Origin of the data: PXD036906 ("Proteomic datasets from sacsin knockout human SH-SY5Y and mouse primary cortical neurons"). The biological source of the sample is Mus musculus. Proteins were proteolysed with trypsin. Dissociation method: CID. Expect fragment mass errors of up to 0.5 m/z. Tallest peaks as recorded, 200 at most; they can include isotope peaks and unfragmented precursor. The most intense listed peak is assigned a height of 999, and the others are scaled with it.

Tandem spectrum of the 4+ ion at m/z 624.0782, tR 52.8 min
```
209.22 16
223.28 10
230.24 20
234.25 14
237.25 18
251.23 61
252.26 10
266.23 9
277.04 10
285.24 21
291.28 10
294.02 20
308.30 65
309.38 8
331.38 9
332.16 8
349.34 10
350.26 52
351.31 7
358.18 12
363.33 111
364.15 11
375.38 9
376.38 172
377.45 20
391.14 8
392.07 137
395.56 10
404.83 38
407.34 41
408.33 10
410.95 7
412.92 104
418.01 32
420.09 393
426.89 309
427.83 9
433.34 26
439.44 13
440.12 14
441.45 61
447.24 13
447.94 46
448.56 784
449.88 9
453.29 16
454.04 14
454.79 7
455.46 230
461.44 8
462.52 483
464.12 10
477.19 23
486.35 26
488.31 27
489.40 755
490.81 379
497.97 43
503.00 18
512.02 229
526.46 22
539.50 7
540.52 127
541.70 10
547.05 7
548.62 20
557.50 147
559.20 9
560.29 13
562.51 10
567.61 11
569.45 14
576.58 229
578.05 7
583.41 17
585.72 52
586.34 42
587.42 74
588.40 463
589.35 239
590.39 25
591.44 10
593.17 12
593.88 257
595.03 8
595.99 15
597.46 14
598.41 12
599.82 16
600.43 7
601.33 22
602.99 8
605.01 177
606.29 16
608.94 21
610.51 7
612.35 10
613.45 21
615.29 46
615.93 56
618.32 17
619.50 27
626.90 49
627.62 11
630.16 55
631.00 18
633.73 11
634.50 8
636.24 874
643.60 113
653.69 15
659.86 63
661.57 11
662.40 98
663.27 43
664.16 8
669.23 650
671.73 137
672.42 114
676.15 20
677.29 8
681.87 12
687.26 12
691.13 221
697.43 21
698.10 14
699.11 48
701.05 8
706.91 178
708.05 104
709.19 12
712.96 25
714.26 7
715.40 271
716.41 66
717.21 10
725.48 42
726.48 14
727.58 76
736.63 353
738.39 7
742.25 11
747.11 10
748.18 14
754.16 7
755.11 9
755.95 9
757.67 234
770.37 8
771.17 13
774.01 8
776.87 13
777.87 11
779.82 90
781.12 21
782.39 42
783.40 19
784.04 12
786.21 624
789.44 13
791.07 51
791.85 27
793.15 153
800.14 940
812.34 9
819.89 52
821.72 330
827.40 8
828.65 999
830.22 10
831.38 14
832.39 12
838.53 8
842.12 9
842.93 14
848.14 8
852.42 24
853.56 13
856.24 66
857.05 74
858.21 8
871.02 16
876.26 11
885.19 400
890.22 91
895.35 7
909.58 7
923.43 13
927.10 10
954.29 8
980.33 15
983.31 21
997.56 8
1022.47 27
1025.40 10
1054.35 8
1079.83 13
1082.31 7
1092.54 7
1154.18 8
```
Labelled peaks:
376.38 y1+
377.45 y1+ M+1
392.07 y4++
426.89 b5++
448.56 y9+++ or y5++
462.52 b6++
486.35 b2+
489.40 y2+
512.02 b7++
576.58 b8++
587.42 b3+
588.40 y3+
589.35 y3+ M+1
593.88 y13+++
605.01 b9++
636.24 b14+++ or y14+++
643.60 y8++
662.40 b10++
669.23 b15+++
671.73 y9++
697.43 b4-H2O+
706.91 b16+++ or y16-H2O+++
715.40 b4+
716.41 b4+ M+1
736.63 y10++
782.39 y4+
783.40 y4+ M+1
786.21 y11++
800.14 b12++
821.72 y12++
852.42 b5+
853.56 b5+ M+1
890.22 y13++
1022.47 b7+
Proposed sequence: (tmt)-QQTQHAVEGDC(cam)DIH(cam)VLK(tmt) (prob. 0.45) or (tmt)-QQTQHAVEGD(cam)C(cam)DIHVLK(tmt) (prob. 0.20) or (tmt)-QQTQHAVEGDC(cam)D(cam)IHVLK(tmt) (prob. 0.10) or (tmt)-QQTQH(cam)AVEGDC(cam)DIHVLK(tmt) (prob. 0.05)
From protein: Alpha-2-HS-glycoprotein (AHSG, P12763)